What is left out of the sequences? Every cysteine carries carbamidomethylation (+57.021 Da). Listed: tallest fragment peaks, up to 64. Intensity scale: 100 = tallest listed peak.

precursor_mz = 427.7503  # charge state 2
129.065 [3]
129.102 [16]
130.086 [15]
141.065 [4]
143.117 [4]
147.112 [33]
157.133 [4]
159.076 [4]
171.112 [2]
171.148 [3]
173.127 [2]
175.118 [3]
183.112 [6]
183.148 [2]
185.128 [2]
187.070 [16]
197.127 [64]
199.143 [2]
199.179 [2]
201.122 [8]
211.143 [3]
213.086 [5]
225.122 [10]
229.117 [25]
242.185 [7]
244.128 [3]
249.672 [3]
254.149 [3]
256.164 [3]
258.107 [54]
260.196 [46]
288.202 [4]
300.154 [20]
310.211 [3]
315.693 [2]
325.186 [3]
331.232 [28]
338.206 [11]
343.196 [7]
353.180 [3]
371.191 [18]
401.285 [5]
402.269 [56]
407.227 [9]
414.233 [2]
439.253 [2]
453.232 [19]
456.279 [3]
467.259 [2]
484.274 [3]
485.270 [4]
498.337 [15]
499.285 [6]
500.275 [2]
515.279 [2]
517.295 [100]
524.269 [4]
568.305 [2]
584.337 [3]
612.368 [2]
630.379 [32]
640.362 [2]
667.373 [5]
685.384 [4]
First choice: [-17.0265]-QLLDAALK
Assignment confidence: very strong
Modified residues: cyclisation to pyroglutamate on the N-terminus; Chemical formula: C39H67N9O12; Calculated monoisotopic mass: 853.4909 Da; Precursor mass error: -5.7 ppm; Bond coverage: 6 of 7; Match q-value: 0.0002; Measured neutral mass: 853.486 Da; Order taken from the database: Q1-L2
Matched peaks: y5+ = 517.295, a2+ = 197.127, y4+ = 402.269, DAA internal = 258.107, y2+ = 260.196, y1+ = 147.112, y6+ = 630.379, y3+ = 331.232, LD internal = 229.117, LDA internal = 300.154, b4+ = 453.232, LDAA internal = 371.191, y1-H2O+ = 129.102, DA internal = 187.070, y1-NH3+ = 130.086, b3+ = 338.206, b2+ = 225.122, LD-CO internal = 201.122, y2-H2O+ = 242.185, y5-H2O+ = 499.285, AL-CO internal = 157.133, b5+ = 524.269, DA-CO internal = 159.076, a3+ = 310.211, AAL internal = 256.164, y6-H2O+ = 612.368, AL internal = 185.128, y6++ = 315.693

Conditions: Digestion enzyme: trypsin. Data were collected with HCD fragmentation on Orbitrap Fusion Lumos.